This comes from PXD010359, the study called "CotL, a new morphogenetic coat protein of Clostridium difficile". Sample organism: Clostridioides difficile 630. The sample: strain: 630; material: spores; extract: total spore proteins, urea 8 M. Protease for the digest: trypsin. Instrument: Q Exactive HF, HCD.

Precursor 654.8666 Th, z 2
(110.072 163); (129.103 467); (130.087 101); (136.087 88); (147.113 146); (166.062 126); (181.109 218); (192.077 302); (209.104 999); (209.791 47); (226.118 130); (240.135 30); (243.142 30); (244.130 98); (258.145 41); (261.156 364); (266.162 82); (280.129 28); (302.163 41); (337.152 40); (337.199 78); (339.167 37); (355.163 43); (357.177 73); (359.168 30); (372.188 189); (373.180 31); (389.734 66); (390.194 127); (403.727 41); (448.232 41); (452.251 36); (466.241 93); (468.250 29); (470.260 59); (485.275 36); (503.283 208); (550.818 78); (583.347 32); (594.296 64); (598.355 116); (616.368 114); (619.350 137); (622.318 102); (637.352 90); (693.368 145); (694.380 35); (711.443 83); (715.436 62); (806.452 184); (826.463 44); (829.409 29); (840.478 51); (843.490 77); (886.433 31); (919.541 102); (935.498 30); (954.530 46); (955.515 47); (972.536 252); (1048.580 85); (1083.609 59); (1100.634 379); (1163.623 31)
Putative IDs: {"AHKEQVIIENK": "secure, 99%"}
PTMs: none
Molecular formula: C57H97N17O18
Calculated mass: 1307.7197 Da
Precursor error: -0.8 ppm
Bond coverage: 10 of 10
Annotation:
147.113,y(1)
261.156,y(2)
390.194,y(3)
503.283,y(4)
616.368,y(5)
715.436,y(6)
843.490,y(7)
972.536,y(8)
1100.634,y(9)
550.818,y(9)(2+)
619.350,y(10)(2+)
209.104,b(2)
337.199,b(3)
466.241,b(4)
594.296,b(5)
693.368,b(6)
806.452,b(7)
403.727,b(7)(2+)
919.541,b(8)
1048.580,b(9)
129.103,y(1)-H2O
130.087,y(1)-NH3
244.130,y(2)-NH3
372.188,y(3)-H2O
485.275,y(4)-H2O
598.355,y(5)-H2O
826.463,y(7)-NH3
954.530,y(8)-H2O
955.515,y(8)-NH3
1083.609,y(9)-NH3
448.232,b(4)-H2O
181.109,a(2)
240.135,int. KE-H2O
258.145,int. KE
266.162,int. HK
339.167,int. EQV-H2O
357.177,int. EQV
470.260,int. EQVI
110.072,imm(H)